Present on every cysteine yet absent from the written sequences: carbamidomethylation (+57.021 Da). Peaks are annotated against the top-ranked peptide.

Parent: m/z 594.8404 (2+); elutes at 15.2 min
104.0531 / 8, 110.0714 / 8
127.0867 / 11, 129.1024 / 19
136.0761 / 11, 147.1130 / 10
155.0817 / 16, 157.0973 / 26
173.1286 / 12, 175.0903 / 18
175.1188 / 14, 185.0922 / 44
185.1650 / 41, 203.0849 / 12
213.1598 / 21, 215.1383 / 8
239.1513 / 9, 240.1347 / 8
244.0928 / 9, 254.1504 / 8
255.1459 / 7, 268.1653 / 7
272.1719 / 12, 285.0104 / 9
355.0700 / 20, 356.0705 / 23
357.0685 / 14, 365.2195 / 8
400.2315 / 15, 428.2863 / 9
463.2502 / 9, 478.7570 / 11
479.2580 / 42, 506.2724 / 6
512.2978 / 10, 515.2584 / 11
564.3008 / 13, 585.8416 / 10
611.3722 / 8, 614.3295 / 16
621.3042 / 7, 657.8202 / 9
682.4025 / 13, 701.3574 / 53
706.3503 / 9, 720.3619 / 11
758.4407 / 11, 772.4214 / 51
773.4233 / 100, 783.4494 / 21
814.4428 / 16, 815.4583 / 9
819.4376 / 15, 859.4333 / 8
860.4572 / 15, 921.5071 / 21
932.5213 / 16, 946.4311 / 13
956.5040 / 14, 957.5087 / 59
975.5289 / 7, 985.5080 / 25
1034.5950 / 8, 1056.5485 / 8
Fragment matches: 136.0761 is Y immonium; 175.1188 is y1; 239.1513 is b2-18; 240.1347 is b2-17; 255.1459 is y2-17; 272.1719 is y2; 506.2724 is y4; 585.8416 is p-18^2+; 621.3042 is y5; 720.3619 is y6; 819.4376 is y7; 932.5213 is y8
Interpretation: QKIVVDAYPR
Certainty: 0.90
Mods: none
Chemical formula: C54H89N15O15
Calculated monoisotopic mass: 1187.6663 Da
Precursor error: -0.0 ppm
Matched intensity: 12%
Cleavages seen: 7 of 9
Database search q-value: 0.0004
Species: Vibrio cholerae
Neutral mass: 1187.666 Da
Order not fixed by the main ion series: Q1-K2, A7-Y8
Probable second peptide in the scan: DAGYTAVISHR (2+, m/z 595.30): 244.0928 is b3; 512.2978 is y4; 682.4025 is y6; 783.4494 is y7

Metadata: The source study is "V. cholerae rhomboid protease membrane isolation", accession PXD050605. Sample species: Vibrio cholerae O1 biovar El Tor str. N16961. The sample: strain: N16961; material: membrane fraction; fraction: gel band 10. Proteins were digested with trypsin. Measured on Orbitrap Fusion Lumos.